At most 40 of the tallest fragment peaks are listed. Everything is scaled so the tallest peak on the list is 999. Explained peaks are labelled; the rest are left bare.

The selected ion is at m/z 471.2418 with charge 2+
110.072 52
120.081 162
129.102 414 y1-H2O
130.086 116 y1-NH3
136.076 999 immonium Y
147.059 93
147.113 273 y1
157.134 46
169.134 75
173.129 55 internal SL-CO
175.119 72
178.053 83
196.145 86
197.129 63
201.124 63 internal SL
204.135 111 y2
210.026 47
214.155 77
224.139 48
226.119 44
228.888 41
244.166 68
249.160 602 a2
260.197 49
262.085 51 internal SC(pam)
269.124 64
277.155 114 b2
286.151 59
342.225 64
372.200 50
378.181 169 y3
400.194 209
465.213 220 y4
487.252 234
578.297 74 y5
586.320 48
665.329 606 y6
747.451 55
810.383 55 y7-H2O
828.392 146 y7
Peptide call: IYSLSC(pam)GK
Confidence: high, 90%
Elemental formula: C41H68N10O13S
Theoretical neutral mass: 940.4688 Da
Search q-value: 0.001
Taxon: Mus musculus
Precursor neutral mass: 940.469 Da
Order not shown by the fragments: none

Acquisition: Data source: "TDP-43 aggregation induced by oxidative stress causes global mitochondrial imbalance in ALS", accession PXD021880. The sample derives from Mus musculus. Peptides were produced with trypsin as the protease. Acquisition was done on Q Exactive HF. Peaks come from MaxQuant's processed lists, in which most multiply charged fragments are given as 1+.